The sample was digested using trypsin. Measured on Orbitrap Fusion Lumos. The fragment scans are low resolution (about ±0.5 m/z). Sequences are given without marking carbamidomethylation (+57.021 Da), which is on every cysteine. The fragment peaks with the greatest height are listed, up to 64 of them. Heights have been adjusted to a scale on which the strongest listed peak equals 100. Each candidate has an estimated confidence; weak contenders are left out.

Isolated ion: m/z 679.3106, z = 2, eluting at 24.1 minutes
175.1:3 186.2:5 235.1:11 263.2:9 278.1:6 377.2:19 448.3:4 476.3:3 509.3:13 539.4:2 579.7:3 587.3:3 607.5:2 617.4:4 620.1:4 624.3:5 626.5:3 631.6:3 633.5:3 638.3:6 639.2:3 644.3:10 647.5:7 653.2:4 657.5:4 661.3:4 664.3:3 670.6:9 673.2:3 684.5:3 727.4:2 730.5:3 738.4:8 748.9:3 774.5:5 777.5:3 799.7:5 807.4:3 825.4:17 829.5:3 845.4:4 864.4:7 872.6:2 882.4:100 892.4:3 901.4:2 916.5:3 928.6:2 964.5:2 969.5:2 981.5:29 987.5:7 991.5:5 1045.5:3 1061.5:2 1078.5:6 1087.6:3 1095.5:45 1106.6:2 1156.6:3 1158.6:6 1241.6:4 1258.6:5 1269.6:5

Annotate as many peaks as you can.
y_1 +R (175.1), y_4 +GNY (509.3), y_5 +D (624.3), y_6 +N (738.4), y_7 +S (825.4), y_8 +G (882.4), y_9 +V (981.5), y_10 +N (1095.5), y_11 +Y (1258.6), b_2 +VY (263.2), b_3 +N (377.2), b_4 +V (476.3), y_7-H2O (807.4), y_8-H2O (864.4), y_9-NH3 (964.5), y_10-NH3 (1078.5), y_11-NH3 (1241.6), a_2 (235.1), a_4 (448.3), precursor-H2O^2+ (670.6)

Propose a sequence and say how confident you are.
VYNVGSNDGNYR - near certain, 99%

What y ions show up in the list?
y1, y4, y5, y6, y7, y8, y9, y10 and y11.

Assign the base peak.
Identity of m/z 882.4: y_8 - the last 8 residues (GSNDGNYR), charge 1+.